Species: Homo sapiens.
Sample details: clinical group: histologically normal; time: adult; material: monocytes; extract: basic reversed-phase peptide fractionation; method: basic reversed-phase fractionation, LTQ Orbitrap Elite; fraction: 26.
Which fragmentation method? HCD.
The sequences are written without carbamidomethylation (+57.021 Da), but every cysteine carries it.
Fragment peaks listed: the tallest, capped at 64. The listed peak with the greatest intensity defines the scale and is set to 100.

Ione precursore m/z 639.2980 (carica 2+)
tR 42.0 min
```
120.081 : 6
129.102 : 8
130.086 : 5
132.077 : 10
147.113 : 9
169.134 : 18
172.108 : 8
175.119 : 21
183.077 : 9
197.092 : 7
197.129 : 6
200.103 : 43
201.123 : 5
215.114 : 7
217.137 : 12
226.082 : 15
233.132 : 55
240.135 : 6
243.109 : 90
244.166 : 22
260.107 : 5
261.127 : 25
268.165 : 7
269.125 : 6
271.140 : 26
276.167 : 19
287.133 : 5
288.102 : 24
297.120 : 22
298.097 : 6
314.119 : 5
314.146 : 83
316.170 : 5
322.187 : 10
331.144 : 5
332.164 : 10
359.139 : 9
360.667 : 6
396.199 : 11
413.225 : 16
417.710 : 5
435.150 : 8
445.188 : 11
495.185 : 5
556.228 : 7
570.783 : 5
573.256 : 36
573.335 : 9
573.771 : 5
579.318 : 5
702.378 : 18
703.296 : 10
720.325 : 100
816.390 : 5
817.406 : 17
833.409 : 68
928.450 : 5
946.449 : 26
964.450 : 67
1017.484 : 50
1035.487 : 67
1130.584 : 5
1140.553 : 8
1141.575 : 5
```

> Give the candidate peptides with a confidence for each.
(carb)-AQAMIFCHTR, 99%

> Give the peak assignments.
720.325 → y5
243.109 → b2
314.146 → b3
833.409 → y6
964.450 → y7
1035.487 → y8
1017.484 → y8-H2O
200.103 → int. QA
573.256 → y4
297.120 → b3-NH3
175.119 → y1
276.167 → y2
413.225 → y3
226.082 → b2-NH3
396.199 → y3-NH3
445.188 → b4
703.296 → y5-NH3
172.108 → int. QA-CO
556.228 → y4-NH3
215.114 → a2
360.667 → y5++
120.081 → Imm-F
298.097 → int. CH
816.390 → y6-NH3
331.144 → int. QAM
316.170 → int. AMI

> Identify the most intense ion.
m/z 720.325 is y5: the last 5 residues (FCHTR), charge 1+.

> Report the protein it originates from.
ATP-dependent RNA helicase DDX19A (DDX19A, Q9NUU7), residues 333 to 342 (shared; other genes: 1).

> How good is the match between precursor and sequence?
The error is +0.7 ppm relative to the theoretical m/z of 639.2975.